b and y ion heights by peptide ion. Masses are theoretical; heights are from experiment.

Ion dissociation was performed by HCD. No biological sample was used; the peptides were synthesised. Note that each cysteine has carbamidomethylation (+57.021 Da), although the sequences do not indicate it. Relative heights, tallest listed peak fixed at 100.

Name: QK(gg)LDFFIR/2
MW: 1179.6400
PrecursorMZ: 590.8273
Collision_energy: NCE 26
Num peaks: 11
175.119 24 y1+
288.203 16 y2+
371.204 9 b2+
435.271 33 y3+
484.288 5 b3+
526.798 8 y7++
599.315 1 b4+
697.367 68 y5+
810.451 100 y6+
893.452 1 b6+
1052.589 6 y7+

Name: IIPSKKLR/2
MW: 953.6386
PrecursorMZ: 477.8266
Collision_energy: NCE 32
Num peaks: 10
175.119 13 y1+
227.175 8 b2+
288.203 5 y2+
316.216 4 y5++
364.742 89 y6++
416.298 5 y3+
421.285 6 y7++
544.393 8 y4+
631.425 21 y5+
728.478 100 y6+

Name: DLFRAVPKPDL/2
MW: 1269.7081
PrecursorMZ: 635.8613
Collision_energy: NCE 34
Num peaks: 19
132.102 2 y1+
229.118 4 b2+
247.129 10 y2+
344.182 100 y3+
351.700 1 b6++
376.187 1 b3+
400.227 1 b7++
472.277 4 y4+
512.801 14 b9++
521.806 3 y9++
532.288 7 b4+
569.329 9 y5+
570.314 11 b10++
578.348 7 y10++
603.325 11 b5+
702.393 47 b6+
799.446 2 b7+
927.541 78 b8+
1042.604 2 y9+

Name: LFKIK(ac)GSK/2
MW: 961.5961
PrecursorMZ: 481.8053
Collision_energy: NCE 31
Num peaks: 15
147.113 10 y1+
234.145 4 y2+
261.160 12 b2+
291.166 14 y3+
351.729 41 y6++
389.255 4 b3+
425.263 56 y7++
461.272 34 y4+
502.339 6 b4+
574.356 63 y5+
672.444 4 b5+
702.451 100 y6+
729.466 1 b6+
816.498 2 b7+
849.519 32 y7+

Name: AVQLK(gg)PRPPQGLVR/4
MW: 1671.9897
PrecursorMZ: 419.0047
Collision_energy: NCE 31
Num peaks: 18
171.113 13 b2+
175.119 7 y1+
274.187 5 y2+
299.171 9 b3+
340.542 1 y9+++
383.732 4 y7++
387.271 1 y3+
412.255 3 b4+
421.254 2 y10+++
444.293 18 y4+
461.783 2 y8++
502.804 2 b8++
510.309 100 y9++
572.352 1 y5+
631.378 8 y10++
669.404 1 y6+
687.920 5 y11++
766.457 10 y7+

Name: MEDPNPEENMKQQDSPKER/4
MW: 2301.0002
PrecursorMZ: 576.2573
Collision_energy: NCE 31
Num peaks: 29
175.119 9 y1+
261.090 22 b2+
265.158 2 y4++
304.162 1 y2+
308.674 5 y5++
376.117 19 b3+
430.217 1 y7++
432.257 1 y3+
494.246 2 y8++
529.309 8 y4+
558.294 5 y9++
572.605 45 y14+++
587.213 5 b5+
610.620 12 y15+++
616.341 15 y5+
623.814 4 y10++
642.971 34 y16+++
680.836 11 y11++
681.313 19 y17+++
724.327 4 y18+++
731.368 6 y6+
745.357 15 y12++
809.878 9 y13++
858.404 100 y14++
859.427 53 y7+
915.426 9 y15++
963.952 6 y16++
987.485 7 y8+
1115.580 2 y9+

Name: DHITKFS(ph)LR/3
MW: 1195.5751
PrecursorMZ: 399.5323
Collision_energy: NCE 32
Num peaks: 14
175.119 22 y1+
253.093 100 b2+
288.203 17 y2+
365.686 2 y5++
366.177 28 b3+
371.698 1 b6++
416.210 3 y6++
455.201 5 y3+
467.225 8 b4+
472.752 2 y7++
595.320 1 b5+
602.270 1 y4+
730.365 2 y5+
831.412 4 y6+

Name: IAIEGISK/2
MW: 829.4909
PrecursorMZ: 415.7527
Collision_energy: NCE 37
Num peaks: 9
147.113 17 y1+
185.128 66 b2+
234.145 100 y2+
347.229 11 y3+
404.250 46 y4+
484.277 3 b5+
533.293 32 y5+
646.377 17 y6+
717.414 17 y7+

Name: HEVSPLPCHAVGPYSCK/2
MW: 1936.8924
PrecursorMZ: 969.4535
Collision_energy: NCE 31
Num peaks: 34
267.109 100 b2+
307.143 17 y2+
366.177 37 b3+
394.175 22 y3+
453.209 31 b4+
557.239 5 y4+
564.766 5 b10++
638.284 17 y11++
642.811 5 b12++
654.292 24 y5+
663.346 36 b6+
711.313 71 y6+
743.352 7 y13++
772.869 4 b14++
786.869 8 y14++
810.381 30 y7+
816.385 5 b15++
836.403 9 y15++
881.419 26 y8+
900.924 9 y16++
920.429 5 b8+
1018.477 19 y9+
1057.488 7 b9+
1128.526 20 b10+
1178.508 6 y10+
1227.594 26 b11+
1275.561 85 y11+
1284.615 9 b12+
1388.645 5 y12+
1485.698 50 y13+
1544.731 7 b14+
1572.730 35 y14+
1671.798 29 y15+
1800.841 6 y16+

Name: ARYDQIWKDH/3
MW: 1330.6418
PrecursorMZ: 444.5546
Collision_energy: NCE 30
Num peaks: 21
156.077 34 y1+
200.103 1 y3++
228.146 6 b2+
253.622 4 b4++
271.104 53 y2+
293.143 11 y4++
317.651 8 b5++
349.685 4 y5++
374.193 1 b6++
391.209 3 b3+
399.199 32 y3+
413.714 2 y6++
467.233 2 b7++
506.236 69 b4+
531.280 1 b8++
585.278 67 y4+
588.793 5 b9++
634.294 100 b5+
698.362 8 y5+
747.378 17 b6+
933.458 2 b7+